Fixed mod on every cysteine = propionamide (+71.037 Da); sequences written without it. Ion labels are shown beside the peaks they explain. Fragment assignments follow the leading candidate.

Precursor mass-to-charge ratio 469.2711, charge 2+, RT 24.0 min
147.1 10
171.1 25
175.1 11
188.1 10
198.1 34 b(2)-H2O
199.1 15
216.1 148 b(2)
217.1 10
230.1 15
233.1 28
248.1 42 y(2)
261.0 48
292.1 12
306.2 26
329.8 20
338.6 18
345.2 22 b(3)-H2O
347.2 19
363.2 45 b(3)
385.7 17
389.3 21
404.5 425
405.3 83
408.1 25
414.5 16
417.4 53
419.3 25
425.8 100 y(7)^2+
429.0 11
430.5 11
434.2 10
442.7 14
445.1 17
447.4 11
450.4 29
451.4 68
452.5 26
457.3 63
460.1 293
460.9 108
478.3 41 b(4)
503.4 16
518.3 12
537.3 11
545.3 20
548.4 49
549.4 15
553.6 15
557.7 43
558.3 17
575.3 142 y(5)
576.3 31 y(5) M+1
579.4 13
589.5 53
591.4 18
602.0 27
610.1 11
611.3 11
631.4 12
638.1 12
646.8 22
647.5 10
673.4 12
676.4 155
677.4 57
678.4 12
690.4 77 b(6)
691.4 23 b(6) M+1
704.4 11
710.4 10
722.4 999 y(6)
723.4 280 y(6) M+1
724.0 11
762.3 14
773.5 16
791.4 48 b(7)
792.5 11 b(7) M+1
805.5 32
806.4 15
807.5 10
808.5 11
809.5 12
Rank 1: SKFDLVTK
ID confidence: almost certain, 99%
Mods: none; Molecular formula: C43H72N10O13; Backbone bonds with an ion: 6 of 7; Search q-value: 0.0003; Measured neutral mass: 936.528 Da; Residues the ladder does not order: L5-V6

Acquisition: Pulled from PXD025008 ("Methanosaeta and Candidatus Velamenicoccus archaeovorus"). The sample: run type: fraction series; organism: Methanosaeta and Candidatus Velamenicoccus archaeovorus (enrichment culture); material: cells; medium: methanogenic medium with limonene as carbon source; fraction: gel slice 10. The digest was prepared with trypsin. Instrument: LTQ Orbitrap Velos, CID. Fragment tolerance: 0.5 m/z.